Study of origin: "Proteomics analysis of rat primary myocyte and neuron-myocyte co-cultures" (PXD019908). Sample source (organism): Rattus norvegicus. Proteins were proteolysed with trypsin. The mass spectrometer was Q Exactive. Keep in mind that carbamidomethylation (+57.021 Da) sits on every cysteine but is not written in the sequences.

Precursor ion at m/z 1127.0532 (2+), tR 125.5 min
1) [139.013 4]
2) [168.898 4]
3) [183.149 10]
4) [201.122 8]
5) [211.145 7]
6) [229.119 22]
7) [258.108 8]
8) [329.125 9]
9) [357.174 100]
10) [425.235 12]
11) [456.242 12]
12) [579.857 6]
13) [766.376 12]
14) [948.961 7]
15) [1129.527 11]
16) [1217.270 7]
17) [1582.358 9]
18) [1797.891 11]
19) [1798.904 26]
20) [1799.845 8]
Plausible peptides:
- VEQVPIVDIMFTDFGEASQK | 90%
PTMs: none; Chemical formula: C101H157N23O33S; Calculated monoisotopic mass: 2252.1035 Da; Neutral mass: 2252.092 Da
Assignments:
183.149,int PI-CO
201.122,a_2+
211.145,int PI
229.119,b_2+
258.108,int EQ
357.174,b_3+
456.242,b_4+
766.376,y_7+
948.961,y_17++
1129.527,y_10+
1797.891,y_16+